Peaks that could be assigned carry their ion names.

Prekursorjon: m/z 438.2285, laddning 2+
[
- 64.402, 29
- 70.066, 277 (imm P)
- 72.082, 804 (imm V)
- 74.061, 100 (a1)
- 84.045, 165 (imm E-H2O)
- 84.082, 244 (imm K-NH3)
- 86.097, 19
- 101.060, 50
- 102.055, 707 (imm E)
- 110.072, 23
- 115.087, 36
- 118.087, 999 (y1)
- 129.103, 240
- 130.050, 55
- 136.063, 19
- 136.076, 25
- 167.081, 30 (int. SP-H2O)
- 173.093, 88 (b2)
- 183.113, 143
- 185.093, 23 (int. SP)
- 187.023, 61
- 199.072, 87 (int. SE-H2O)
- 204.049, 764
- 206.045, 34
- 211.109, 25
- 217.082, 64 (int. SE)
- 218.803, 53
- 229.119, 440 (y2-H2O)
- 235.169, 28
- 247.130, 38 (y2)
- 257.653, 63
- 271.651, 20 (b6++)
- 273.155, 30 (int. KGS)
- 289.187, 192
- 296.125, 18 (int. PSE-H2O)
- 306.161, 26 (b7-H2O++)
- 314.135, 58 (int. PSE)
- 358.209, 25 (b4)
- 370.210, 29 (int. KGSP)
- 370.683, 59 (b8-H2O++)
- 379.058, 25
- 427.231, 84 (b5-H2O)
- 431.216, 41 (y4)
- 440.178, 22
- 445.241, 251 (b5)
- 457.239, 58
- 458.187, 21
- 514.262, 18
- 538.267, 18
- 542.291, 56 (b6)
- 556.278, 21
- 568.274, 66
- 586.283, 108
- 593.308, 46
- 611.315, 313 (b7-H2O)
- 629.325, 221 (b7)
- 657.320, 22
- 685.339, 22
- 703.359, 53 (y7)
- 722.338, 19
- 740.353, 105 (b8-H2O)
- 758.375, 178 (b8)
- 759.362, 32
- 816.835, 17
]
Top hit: TAKGSPSEV (very high)
Molecular formula: C36H62N10O15 | Error: +3.2 ppm | Matched intensity: 70% | Backbone bonds with an ion: 6 of 8 | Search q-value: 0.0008 | Taxon: Homo sapiens | Neutral mass: 874.442 Da | Order not fixed by the main ion series: T1-A2, K3-G4

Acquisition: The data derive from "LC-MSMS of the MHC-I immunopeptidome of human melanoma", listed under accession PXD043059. Species: Homo sapiens. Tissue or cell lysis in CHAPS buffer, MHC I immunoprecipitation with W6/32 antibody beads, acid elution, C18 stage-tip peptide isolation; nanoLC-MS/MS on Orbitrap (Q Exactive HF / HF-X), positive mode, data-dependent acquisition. Sample conditions: extract: MHC class I immunoprecipitated peptides. The peptides went into the measurement without being digested by a protease.